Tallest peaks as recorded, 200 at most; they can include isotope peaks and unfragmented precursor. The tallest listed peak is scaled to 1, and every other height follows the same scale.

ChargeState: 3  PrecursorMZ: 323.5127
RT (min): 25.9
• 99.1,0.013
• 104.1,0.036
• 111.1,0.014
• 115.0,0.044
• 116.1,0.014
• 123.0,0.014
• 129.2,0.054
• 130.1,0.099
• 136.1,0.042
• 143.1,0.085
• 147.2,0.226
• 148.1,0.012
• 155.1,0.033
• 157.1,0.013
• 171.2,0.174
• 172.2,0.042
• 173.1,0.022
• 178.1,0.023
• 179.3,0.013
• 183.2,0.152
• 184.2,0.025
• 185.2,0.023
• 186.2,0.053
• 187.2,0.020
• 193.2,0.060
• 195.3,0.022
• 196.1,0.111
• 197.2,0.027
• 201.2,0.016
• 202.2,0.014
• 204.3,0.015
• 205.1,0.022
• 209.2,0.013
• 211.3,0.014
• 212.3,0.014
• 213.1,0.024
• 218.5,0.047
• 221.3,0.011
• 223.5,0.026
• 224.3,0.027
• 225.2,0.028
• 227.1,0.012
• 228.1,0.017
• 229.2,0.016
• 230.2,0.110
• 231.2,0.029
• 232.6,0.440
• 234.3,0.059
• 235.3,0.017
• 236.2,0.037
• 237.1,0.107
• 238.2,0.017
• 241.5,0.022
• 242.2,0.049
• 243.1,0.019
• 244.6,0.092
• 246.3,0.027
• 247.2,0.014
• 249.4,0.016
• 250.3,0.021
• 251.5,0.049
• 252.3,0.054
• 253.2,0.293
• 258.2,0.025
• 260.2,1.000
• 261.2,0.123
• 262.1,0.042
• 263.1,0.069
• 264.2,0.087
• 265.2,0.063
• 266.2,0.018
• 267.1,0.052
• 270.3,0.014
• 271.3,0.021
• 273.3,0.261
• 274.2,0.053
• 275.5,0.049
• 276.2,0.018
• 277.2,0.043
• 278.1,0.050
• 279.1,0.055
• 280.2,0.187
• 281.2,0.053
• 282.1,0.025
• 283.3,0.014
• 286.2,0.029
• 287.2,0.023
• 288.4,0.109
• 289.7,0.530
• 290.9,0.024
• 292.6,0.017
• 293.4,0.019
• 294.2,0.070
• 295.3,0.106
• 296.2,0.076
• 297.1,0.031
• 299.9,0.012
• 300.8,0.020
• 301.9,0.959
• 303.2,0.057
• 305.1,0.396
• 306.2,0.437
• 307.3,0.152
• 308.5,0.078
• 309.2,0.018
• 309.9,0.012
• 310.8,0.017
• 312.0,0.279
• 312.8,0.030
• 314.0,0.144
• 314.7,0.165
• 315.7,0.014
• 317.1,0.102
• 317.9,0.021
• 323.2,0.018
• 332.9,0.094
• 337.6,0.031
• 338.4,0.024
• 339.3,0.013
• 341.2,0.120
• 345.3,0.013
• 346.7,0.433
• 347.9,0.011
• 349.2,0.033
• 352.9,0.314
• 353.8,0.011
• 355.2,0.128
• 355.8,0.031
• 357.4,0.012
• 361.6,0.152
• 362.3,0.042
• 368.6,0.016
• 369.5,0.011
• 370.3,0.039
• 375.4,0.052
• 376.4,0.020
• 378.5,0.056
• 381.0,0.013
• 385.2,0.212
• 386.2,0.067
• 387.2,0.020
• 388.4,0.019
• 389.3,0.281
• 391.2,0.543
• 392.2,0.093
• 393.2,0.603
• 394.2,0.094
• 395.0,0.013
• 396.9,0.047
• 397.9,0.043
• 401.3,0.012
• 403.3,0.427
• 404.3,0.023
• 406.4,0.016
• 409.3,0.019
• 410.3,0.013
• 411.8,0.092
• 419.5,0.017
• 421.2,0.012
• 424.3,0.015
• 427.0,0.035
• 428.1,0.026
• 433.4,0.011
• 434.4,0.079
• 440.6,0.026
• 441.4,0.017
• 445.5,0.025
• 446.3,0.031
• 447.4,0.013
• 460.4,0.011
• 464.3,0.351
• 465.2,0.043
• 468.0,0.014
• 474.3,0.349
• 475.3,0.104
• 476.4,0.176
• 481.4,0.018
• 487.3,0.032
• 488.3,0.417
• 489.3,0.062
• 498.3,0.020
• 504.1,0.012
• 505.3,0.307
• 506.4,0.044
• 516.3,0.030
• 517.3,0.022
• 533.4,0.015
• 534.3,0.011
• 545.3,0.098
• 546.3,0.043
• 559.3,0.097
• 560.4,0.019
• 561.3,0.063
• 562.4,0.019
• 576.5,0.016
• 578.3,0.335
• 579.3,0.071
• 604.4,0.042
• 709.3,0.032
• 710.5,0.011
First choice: KTYANMIK
Confidence: very strong
Modifications: none | Formula: C43H73N11O12S | Calculated monoisotopic mass: 967.5161 Da | Matched intensity: 33% | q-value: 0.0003
Assigned peaks: 147.2 y1, 260.2 y2, 391.2 y3, 196.1 y3++, 505.3 y4, 253.2 y4++, 230.2 b2, 393.2 b3, 464.3 b4, 232.6 b4++, 578.3 b5, 289.7 b5++, 709.3 b6, 355.2 b6++, 559.3 y5-NH3, 411.8 b7++ or y7-H2O++, 104.1 immonium M, 136.1 immonium Y, 392.2 y3 isotope, 394.2 b3 isotope, 465.2 b4 isotope, 506.4 y4 isotope, 560.4 y5-NH3 isotope, 579.3 b5 isotope, 710.5 b6 isotope

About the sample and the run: Material from Clostridioides difficile 050-P50-2011 was analysed. Sample details: material: cells (cytoplasmic proteome); genotype: wild type; treatment: high iron; dose: 15 µM iron; time: exponential growth phase; medium: Clostridium difficile minimal medium (CDMM). The enzyme used for digestion was trypsin. Acquired on LTQ Orbitrap Elite with CID. The fragment scans are low resolution (about ±0.5 m/z).